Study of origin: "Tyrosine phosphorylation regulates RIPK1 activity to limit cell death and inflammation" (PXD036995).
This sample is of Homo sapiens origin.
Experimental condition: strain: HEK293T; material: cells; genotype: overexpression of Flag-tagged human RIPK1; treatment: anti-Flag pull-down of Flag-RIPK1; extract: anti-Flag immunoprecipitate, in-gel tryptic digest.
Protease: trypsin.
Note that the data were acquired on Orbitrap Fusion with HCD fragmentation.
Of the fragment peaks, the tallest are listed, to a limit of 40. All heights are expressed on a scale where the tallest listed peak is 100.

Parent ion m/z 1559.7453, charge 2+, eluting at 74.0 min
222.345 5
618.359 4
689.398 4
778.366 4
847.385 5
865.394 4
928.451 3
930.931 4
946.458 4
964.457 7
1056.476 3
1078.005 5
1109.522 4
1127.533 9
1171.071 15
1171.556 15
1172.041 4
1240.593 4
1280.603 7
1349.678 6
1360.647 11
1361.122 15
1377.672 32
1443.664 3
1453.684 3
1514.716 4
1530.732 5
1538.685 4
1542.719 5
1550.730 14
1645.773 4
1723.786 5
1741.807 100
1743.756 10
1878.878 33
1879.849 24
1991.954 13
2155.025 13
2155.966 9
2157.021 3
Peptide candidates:
- VLADTYDSVYLHPNSYSC[Carbamidomethyl]AC[Carbamidomethyl]LASGSVLR: 0.90
Mods: carbamidomethylation on C18 and carbamidomethylation on C20; Formula: C135H208N36O45S2; Explained intensity: 75%; Cleavages seen: 13 of 27; Protein match: Protein deacetylase HDAC6 (HDAC6, Q9UBN7); Organism: Homo sapiens
Ions assigned: 618.359 y6, 689.398 y7, 778.366 b7, 847.385 b8-H2O, 865.394 b8, 930.931 y17-H2O(2+), 946.458 b9-H2O, 964.457 b9, 1078.005 y19(2+), 1109.522 b10-H2O, 1127.533 b10, 1171.071 y21(2+), 1240.593 b11, 1280.603 y12, 1349.678 a12, 1360.647 y24(2+), 1377.672 b12, 1443.664 y13, 1453.684 y26(2+), 1530.732 y14, 1550.730 p-H2O(2+), 1723.786 y16-H2O, 1741.807 y16, 1878.878 y17, 1991.954 y18, 2155.025 y19